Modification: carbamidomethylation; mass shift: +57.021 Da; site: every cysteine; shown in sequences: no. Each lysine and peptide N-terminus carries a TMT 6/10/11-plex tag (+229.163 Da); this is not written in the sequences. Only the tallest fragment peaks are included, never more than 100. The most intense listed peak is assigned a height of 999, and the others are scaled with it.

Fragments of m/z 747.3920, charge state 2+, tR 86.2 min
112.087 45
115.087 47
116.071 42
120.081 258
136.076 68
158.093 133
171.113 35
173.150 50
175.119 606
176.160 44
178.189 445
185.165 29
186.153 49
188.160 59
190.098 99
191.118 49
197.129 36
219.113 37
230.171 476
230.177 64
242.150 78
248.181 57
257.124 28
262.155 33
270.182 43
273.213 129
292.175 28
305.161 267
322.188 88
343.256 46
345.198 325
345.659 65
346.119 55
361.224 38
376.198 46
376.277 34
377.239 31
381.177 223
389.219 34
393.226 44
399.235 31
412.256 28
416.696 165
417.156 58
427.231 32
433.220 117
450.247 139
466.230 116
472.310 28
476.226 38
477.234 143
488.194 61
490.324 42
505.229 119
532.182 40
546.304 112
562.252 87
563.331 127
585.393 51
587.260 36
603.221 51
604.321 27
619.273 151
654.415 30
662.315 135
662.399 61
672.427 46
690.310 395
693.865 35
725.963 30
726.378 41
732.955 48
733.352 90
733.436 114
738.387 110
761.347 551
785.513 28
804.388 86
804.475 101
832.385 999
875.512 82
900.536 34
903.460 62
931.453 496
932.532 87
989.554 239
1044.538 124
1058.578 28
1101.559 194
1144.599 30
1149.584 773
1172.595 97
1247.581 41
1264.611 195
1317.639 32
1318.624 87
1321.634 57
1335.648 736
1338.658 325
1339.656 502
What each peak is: 175.119 is y1, 322.188 is y2, 393.226 is y3, 450.247 is y4, 563.331 is y5, 662.399 is y6, 733.436 is y7, 804.475 is y8, 875.512 is y9, 932.532 is y10, 989.554 is y11, 1149.584 is y12, 345.198 is b1, 505.229 is b2, 562.252 is b3, 619.273 is b4, 690.310 is b5, 761.347 is b6, 832.385 is b7, 931.453 is b8, 1044.538 is b9, 1101.559 is b10, 1172.595 is b11, 158.093 is y1-NH3, 305.161 is y2-NH3, 376.198 is y3-NH3, 433.220 is y4-NH3, 546.304 is y5-NH3, 477.234 is a2, 662.315 is a5, 733.352 is a6, 804.388 is a7, 903.460 is a8, 1144.599 is a11, 738.387 is precursor-H2O^2, 171.113 is int. AV, 191.118 is int. AF-CO, 219.113 is int. AF, 242.150 is int. AAV, 257.124 is int. GGAA, 270.182 is int. VLG, 346.119 is int. CGGA, 389.219 is int. LGAF, 112.087 is imm R-NH3, 120.081 is imm F, 230.171 is whole tag
Putative IDs:
  DCGGAAAVLGAFR, probability 99%
Modifications: only the fixed ones | Error: +2.3 ppm | Explained intensity: 64% | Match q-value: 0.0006 | Source protein: Probable aminopeptidase NPEPL1 (NPEPL1, Q8NDH3) | Location: 283-295 | Species: Homo sapiens | Measured neutral mass: 1492.769 Da | Residues whose order the peaks leave open: none

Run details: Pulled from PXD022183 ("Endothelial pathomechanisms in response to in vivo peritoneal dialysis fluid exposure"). Sample organism: Homo sapiens. The study examines how exposure to conventional glucose-based peritoneal dialysis fluid changes the proteome of peritoneal vascular endothelium. Omental arterioles were micro-dissected from biopsies of children on peritoneal dialysis and of age-matched controls with normal renal function, then compared by TMT multiplexed proteomics; a parallel in vitro endothelial cell model tested dialysis fluid with and without alanyl-glutamine. Protein digestion was performed with trypsin. The instrument was Q Exactive, and the fragmentation method was HCD.